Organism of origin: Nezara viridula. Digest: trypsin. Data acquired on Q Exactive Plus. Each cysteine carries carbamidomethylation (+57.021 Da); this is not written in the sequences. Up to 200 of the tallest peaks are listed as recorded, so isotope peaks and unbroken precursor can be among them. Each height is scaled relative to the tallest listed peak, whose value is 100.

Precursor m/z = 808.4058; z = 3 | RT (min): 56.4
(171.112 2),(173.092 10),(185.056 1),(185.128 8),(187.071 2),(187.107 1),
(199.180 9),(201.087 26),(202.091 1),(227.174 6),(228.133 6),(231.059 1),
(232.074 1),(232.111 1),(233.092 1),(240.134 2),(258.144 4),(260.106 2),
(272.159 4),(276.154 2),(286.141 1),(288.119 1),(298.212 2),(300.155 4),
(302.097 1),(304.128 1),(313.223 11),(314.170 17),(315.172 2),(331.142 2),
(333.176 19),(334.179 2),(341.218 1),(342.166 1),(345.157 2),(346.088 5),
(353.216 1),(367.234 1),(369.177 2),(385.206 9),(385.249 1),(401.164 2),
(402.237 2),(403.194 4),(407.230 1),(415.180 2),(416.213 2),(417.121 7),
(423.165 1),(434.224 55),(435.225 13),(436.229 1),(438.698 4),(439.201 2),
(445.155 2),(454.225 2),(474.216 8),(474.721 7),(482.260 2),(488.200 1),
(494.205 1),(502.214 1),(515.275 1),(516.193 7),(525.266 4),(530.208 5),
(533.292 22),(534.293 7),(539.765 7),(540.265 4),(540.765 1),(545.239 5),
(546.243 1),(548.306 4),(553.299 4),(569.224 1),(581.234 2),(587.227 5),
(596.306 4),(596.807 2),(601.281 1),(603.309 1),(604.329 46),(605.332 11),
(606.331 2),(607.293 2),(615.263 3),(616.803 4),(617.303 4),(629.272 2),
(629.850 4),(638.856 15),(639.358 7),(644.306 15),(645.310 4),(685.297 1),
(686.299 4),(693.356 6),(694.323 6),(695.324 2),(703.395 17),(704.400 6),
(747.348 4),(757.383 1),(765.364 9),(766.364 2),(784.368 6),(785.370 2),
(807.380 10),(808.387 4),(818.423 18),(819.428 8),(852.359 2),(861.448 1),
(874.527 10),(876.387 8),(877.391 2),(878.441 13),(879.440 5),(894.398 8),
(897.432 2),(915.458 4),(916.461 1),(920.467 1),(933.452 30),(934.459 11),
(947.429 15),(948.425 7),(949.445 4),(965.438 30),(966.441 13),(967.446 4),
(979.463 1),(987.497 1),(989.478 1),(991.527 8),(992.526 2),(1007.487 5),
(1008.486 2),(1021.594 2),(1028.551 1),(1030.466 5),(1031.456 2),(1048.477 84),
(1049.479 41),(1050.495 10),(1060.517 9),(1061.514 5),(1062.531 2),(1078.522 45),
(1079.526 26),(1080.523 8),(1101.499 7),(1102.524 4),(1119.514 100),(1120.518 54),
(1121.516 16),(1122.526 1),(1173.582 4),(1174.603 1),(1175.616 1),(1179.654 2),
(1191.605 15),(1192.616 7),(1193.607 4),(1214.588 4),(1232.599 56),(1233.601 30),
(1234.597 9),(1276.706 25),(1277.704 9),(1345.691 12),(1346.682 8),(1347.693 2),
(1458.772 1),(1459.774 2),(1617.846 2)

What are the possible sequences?
AELACVYSALILADDDVAVTGEK (firm, 99%)

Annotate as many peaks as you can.
171.11 is internal VA, 173.09 is a2, 185.13 is internal LA, 187.07 is internal AD, 199.18 is internal LI-CO, 201.09 is b2, 202.09 is b2 isotope, 227.17 is internal LI, 231.06 is internal DD, 232.07 is internal AC, 232.11 is internal CV-CO, 258.14 is y2-H2O, 260.11 is internal CV, 272.16 is internal SAL, 276.15 is y2, 286.14 is internal DVA, 288.12 is internal TGE, 298.21 is internal ALI, 300.16 is internal LAD, 302.10 is internal ADD, 314.17 is b3, 315.17 is b3 isotope, 331.14 is internal ACV, 333.18 is y3, 334.18 is y3 isotope, 345.16 is internal LAC, 346.09 is internal DDD, 385.21 is b4, 401.16 is internal DDVA, 415.18 is internal LADD, 416.21 is y4-H2O, 434.22 is y4, 435.23 is internal YSAL, 436.23 is internal YSAL isotope, 445.16 is internal DDDV, 494.21 is internal ACVY, 533.29 is y5, 534.29 is y5 isotope, 545.24 is b5, 546.24 is b5 isotope, 604.33 is y6, 605.33 is y6 isotope, 606.33 is y6 2nd isotope, 616.80 is y12++, 617.30 is y12++ isotope, 644.31 is b6, 645.31 is b6 isotope, 703.40 is y7, 704.40 is y7 isotope, 818.42 is y8, 819.43 is y8 isotope, 876.39 is b8-H2O, 877.39 is b8-H2O isotope, 894.40 is b8, 933.45 is y9, 934.46 is y9 isotope, 947.43 is b9-H2O, 948.43 is b9-H2O isotope, 965.44 is b9, 966.44 is b9 isotope, 967.45 is b9 2nd isotope, 1030.47 is y10-H2O, 1031.46 is y10-NH3, 1048.48 is y10, 1049.48 is y10 isotope, 1060.52 is b10-H2O, 1061.51 is b10-H2O isotope, 1078.52 is b10, 1079.53 is b10 isotope, 1080.52 is b10 2nd isotope, 1101.50 is y11-H2O, 1119.51 is y11, 1120.52 is y11 isotope, 1121.52 is y11 2nd isotope, 1122.53 is y11 3rd isotope, 1191.61 is b11, 1192.62 is b11 isotope, 1214.59 is y12-H2O, 1232.60 is y12, 1233.60 is y12 isotope, 1234.60 is y12 2nd isotope, 1345.69 is y13, 1458.77 is y14, 1459.77 is y14 isotope

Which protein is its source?
Large ribosomal subunit protein P1 (NEZAVI_LOCUS7586, A0A9P0MP78), residues 4 to 26.

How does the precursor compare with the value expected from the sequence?
By calculation the m/z is 808.4052, which means an error of +0.7 ppm.

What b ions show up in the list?
b2, b3, b4, b5, b6, b8, b9, b10 and b11.